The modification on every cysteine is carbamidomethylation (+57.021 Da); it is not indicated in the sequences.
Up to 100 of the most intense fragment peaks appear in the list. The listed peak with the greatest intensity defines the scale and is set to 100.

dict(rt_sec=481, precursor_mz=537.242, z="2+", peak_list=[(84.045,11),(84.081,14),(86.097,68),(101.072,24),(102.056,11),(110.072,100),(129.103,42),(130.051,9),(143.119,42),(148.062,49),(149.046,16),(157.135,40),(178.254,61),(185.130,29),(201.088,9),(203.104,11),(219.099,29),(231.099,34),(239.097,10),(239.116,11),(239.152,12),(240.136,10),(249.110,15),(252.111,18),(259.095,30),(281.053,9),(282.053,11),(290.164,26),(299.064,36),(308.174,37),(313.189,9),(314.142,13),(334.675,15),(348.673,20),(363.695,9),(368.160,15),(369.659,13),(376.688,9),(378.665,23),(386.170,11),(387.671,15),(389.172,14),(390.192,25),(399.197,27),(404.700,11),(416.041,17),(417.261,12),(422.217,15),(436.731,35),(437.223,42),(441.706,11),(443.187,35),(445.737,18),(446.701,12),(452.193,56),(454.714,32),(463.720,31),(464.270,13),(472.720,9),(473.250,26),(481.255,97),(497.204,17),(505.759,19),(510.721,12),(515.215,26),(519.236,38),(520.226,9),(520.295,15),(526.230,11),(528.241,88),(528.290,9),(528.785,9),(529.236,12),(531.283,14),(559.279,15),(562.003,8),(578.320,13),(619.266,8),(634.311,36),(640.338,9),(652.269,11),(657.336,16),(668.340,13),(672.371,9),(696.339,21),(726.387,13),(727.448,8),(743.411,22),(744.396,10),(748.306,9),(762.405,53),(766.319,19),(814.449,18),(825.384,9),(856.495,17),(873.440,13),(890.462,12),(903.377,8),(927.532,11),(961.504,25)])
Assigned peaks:
imm H	110.072
prec-H2O²⁺	528.241
imm L/I	86.097
y(1)	148.062
b(4)	437.223
int. GLH	308.174
y(2)-H2O	231.099
b(8)-H2O²⁺	454.714
b(8)²⁺	463.720
y(6)-H2O²⁺	378.665
y(6)²⁺	387.671
y(3)-H2O	368.160
y(2)	249.110
int. GLHN	422.217
int. HNH	389.172
int. HNHH	526.230
imm E-H2O	84.045
a(1)	102.056
y(3)	386.170
y(8)²⁺	472.720
y(1)-H2O	130.051
b(7)	825.384
y(5)-H2O	619.266
Leading candidate: EGLHNHHTE (near certain, 99%)
Modified residues: none
Molecular formula: C44H64N16O16
Monoisotopic mass: 1072.4686 Da
Bonds covered: 6 of 8

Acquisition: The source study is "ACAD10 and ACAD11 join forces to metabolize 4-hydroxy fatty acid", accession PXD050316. Material from Homo sapiens was analysed. The sample: material: cell lysate affinity pull-down; extract: anti-HA pull-down. The digest was prepared with Glu-C. Run on Orbitrap Fusion Lumos, fragmented with HCD.